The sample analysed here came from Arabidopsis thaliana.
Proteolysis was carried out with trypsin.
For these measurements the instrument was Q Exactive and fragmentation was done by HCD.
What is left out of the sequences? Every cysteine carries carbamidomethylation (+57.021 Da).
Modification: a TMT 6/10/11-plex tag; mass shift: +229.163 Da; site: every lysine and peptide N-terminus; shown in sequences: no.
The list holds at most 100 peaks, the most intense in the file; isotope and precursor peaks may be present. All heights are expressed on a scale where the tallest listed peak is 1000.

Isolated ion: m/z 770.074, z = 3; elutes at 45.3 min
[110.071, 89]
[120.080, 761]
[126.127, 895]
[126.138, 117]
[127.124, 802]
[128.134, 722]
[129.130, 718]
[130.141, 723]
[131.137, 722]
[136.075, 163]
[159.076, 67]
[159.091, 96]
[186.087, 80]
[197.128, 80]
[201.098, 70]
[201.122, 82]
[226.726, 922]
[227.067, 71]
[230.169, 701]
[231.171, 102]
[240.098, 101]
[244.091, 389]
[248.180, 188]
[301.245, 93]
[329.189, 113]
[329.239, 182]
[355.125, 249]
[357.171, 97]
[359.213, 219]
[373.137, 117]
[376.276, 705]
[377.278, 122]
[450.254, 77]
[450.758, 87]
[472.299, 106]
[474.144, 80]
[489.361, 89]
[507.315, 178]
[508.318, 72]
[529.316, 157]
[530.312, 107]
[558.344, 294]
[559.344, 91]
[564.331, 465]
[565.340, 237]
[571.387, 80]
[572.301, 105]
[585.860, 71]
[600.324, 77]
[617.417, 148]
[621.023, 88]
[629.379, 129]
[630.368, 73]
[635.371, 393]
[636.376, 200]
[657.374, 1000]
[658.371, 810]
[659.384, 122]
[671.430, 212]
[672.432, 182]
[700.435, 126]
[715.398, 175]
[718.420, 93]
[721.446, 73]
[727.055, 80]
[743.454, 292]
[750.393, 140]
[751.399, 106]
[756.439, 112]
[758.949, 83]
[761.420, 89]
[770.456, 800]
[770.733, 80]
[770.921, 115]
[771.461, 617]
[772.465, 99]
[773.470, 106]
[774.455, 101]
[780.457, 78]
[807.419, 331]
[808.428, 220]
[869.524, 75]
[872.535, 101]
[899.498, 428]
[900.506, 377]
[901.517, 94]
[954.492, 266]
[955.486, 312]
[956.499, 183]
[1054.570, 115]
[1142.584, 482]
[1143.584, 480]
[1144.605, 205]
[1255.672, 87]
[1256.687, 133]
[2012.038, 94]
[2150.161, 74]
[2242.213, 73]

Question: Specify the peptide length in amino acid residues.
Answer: Residues: 17.

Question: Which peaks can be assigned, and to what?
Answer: 120.080 imm. F, 126.127 reporter ion, 127.124 reporter ion, 128.134 reporter ion, 129.130 reporter ion, 130.141 reporter ion, 131.137 reporter ion, 186.087 internal GQ, 230.169 cleaved tag, 231.171 cleaved tag isotope, 244.091 internal QD, 355.125 internal EQD-18, 357.171 internal QDL, 359.213 b1, 373.137 internal EQD, 376.276 y1, 377.278 y1 isotope, 472.299 b2, 507.315 y2, 508.318 y2 isotope, 529.316 b3, 530.312 b3 isotope, 564.331 y3, 565.340 y3 isotope, 629.379 a4, 635.371 y4, 636.376 y4 isotope, 657.374 b4, 658.371 b4 isotope, 659.384 b4 2nd isotope, 750.393 y5, 751.399 y5 isotope, 807.419 y6, 808.428 y6 isotope, 899.498 b6, 900.506 b6 isotope, 901.517 b6 2nd isotope, 954.492 y7, 955.486 y7 isotope, 956.499 y7 2nd isotope, 1142.584 b8, 1143.584 b8 isotope, 1144.605 b8 2nd isotope, 1255.672 b9, 1256.687 b9 isotope

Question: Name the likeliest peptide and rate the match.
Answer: ELGQLEQDLVFGDAGMK
Estimated probability: 0.99
Close rivals: none found

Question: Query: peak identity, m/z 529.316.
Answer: The ion at m/z 529.316 is b3, corresponding to the first 3 residues (ELG), charge 1+.

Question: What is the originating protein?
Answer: SNARE-interacting protein KEULE (KEU, Q9C5X3), residues 398 to 414 (shared; other genes: 2).

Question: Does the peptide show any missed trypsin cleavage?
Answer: No site was missed.

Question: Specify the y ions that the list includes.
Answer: y1, y2, y3, y4, y5, y6 and y7.